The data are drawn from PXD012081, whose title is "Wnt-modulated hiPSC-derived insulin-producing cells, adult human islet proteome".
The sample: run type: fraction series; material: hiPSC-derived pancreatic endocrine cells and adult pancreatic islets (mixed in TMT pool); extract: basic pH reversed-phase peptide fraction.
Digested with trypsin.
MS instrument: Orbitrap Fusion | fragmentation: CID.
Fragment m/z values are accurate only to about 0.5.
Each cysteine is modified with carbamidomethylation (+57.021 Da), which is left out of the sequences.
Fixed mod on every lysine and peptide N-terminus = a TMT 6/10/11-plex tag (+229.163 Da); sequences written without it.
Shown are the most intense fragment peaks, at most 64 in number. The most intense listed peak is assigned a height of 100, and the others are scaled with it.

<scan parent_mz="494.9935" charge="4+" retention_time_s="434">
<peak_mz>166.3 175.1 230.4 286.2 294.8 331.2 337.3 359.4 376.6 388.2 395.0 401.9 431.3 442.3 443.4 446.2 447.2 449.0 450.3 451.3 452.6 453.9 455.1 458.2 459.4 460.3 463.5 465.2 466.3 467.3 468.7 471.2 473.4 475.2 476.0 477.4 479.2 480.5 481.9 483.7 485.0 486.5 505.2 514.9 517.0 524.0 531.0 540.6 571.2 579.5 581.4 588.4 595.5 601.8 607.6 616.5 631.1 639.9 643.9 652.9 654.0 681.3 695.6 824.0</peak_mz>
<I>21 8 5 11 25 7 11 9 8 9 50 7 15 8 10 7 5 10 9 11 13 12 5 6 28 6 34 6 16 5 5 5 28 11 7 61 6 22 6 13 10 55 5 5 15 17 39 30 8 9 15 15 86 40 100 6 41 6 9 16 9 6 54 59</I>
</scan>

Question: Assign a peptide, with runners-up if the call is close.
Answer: ESAREEEEAEQERR 0.99

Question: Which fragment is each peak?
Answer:
mz,ion
166.3,y2^2+
175.1,y1
294.8,y4^2+
337.3,b4^2+
359.4,b1 or y5^2+
395.0,y6^2+
401.9,b5^2+
442.3,y3-H2O
446.2,b2
459.4,y7^2+
466.3,b6^2+
524.0,y8^2+
531.0,b7^2+
540.6,y13^3+
571.2,y4-NH3
588.4,y4 or y9^2+
595.5,b8^2+
601.8,b13^3+
631.1,b9^2+
652.9,y10^2+
695.6,b10^2+
824.0,b12^2+

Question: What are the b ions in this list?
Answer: b2, b4, b5, b6, b7, b8, b9, b10, b12 and b13.

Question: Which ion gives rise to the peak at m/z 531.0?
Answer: m/z 531.0: b7^2+, the first 7 residues (ESAREEE), charge 2+.

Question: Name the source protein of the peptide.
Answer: Neurosecretory protein VGF (VGF, O15240), residues 359 to 372.